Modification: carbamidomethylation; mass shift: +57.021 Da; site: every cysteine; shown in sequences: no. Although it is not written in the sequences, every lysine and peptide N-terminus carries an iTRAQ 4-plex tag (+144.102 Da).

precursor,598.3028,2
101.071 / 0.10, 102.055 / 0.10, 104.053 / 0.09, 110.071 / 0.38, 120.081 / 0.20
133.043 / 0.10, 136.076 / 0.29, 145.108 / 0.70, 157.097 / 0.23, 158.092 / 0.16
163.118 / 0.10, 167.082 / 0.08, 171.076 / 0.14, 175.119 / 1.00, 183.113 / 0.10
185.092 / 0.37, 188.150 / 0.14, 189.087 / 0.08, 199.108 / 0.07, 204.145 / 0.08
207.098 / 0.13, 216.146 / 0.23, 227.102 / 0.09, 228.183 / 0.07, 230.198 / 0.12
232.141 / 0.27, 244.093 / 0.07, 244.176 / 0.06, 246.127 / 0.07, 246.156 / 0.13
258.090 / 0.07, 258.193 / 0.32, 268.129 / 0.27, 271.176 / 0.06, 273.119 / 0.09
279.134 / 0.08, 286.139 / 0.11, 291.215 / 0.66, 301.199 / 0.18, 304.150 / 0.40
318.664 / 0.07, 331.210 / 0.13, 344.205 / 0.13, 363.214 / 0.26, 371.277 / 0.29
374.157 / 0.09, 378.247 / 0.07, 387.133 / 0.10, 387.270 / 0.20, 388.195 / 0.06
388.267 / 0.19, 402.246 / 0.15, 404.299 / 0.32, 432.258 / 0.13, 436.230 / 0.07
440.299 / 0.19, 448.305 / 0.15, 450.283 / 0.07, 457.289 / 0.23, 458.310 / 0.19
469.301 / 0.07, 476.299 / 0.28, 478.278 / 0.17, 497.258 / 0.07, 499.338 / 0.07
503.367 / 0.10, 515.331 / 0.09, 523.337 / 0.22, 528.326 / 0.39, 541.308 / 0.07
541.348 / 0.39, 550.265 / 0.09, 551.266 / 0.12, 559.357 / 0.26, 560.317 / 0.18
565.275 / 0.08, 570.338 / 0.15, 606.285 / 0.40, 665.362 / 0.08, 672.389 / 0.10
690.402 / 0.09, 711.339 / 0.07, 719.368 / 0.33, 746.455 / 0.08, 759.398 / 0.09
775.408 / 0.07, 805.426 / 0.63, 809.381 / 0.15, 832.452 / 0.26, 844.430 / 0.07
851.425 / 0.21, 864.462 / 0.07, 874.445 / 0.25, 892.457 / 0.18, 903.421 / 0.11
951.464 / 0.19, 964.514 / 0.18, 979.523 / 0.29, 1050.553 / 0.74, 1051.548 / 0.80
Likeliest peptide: ILSTMDSPST (confidence 0.99)
Calculated mass: 1194.5924 Da
Precursor error: -1.1 ppm
Cleavages seen: 8 of 9
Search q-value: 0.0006
From protein: Acetyl-CoA carboxylase 1 (Acaca, Q5SWU9)
Protein positions: 2336-2345
Precursor neutral mass: 1194.591 Da
Order taken from the database: S9-T10
Labelled peaks: 207.098 [y2 +ST], 304.150 [y3 +P], 258.193 [b1 +I], 371.277 [b2 +L], 458.310 [b3 +S], 559.357 [b4 +T], 690.402 [b5 +M], 805.426 [b6 +D], 892.457 [b7 +S], 102.055 [y1-18], 189.087 [y2-18], 286.139 [y3-18], 440.299 [b3-18], 541.348 [b4-18], 672.389 [b5-18], 874.445 [b7-18], 230.198 [a1], 864.462 [a7], 104.053 [Imm-M], 145.108 [intact tag]

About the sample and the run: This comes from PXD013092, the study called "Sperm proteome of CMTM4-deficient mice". Sample origin: Mus musculus. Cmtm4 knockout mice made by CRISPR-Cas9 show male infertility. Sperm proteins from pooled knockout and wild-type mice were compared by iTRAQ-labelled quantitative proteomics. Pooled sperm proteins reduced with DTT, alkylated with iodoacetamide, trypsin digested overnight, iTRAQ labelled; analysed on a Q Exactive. Recorded for this sample: material: sperm; itraq mix: Cmtm4 knockout and wild type. Digested with trypsin. MS/MS acquired on Q Exactive.